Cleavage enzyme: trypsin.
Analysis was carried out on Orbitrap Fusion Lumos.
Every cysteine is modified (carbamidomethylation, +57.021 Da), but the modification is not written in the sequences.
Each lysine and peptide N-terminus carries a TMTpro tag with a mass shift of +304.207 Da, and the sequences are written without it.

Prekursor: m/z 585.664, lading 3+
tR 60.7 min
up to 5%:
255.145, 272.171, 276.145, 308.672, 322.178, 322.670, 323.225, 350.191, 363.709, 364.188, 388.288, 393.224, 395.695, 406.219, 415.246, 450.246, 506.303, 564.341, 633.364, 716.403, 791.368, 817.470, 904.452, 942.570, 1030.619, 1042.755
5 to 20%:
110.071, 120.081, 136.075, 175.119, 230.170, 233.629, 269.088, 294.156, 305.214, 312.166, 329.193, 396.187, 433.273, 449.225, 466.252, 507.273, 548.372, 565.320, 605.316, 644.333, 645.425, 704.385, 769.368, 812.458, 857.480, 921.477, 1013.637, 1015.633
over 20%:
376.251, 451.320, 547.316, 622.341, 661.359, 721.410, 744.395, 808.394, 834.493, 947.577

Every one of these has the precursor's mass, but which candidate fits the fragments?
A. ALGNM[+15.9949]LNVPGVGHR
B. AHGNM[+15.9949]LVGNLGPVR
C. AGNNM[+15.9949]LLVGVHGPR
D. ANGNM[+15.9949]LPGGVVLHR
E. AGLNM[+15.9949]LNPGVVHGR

AGNNM[+15.9949]LLVGVHGPR, choice C.

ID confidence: highly likely, 90%
Ions assigned: 110.071 -> H immonium | 175.119 -> y1 | 233.629 -> y4²⁺ | 255.145 -> y2-NH3 | 272.171 -> y2 | 294.156 -> GVH internal | 305.214 -> intact tag | 312.166 -> y3-NH3 | 329.193 -> y3 | 376.251 -> b1 | 393.224 -> VGVH internal | 433.273 -> b2 | 449.225 -> y4-NH3 | 466.252 -> y4 | 547.316 -> b3 | 565.320 -> y5 | 605.316 -> y6-NH3 | 622.341 -> y6 | 633.364 -> a4 | 644.333 -> b4-NH3 | 661.359 -> b4 | 704.385 -> y7-NH3 | 721.410 -> y7 | 744.395 -> b5-CH4SO | 791.368 -> b5-NH3 | 808.394 -> b5 | 817.470 -> y8-NH3 | 834.493 -> y8 | 857.480 -> b6-CH4SO | 904.452 -> b6-NH3 | 921.477 -> b6 | 947.577 -> y9 | 1030.619 -> y10-CH4SO